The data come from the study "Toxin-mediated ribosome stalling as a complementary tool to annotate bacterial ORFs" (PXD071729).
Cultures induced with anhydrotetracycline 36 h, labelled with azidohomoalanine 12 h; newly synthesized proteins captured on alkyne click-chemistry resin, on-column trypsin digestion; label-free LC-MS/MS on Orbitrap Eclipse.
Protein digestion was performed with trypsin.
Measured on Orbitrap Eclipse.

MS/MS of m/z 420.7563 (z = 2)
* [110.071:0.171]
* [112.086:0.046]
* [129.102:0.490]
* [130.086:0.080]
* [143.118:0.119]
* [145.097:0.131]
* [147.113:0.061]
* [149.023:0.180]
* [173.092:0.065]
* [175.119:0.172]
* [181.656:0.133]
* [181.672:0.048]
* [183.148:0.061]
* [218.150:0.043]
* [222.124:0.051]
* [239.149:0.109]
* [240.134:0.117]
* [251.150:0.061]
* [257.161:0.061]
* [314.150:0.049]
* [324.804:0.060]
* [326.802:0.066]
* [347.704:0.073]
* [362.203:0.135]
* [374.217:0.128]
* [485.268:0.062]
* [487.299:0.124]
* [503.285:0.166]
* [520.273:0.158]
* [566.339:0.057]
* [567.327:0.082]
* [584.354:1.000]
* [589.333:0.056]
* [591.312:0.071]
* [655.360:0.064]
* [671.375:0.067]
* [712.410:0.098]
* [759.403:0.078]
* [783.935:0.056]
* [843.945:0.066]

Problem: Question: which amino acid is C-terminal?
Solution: Arginine, R.

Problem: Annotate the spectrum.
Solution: 175.119 y1 +R | 374.217 y4 +GAA | 487.299 y5 +I | 584.354 y6 +P | 712.410 y7 +Q | 257.161 b2 +KQ | 567.327 y6-NH3 | 239.149 b2-H2O | 240.134 b2-NH3 | 112.086 imm(R-NH3)

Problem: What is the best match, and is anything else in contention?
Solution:
1) KQPIGAAR - 0.99

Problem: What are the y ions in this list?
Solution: y1, y4, y5, y6 and y7.

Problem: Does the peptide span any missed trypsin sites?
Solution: Cleavage was missed after K1, for a total of 1.

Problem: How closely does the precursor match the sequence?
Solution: Calc. m/z 420.7561, error +0.4 ppm.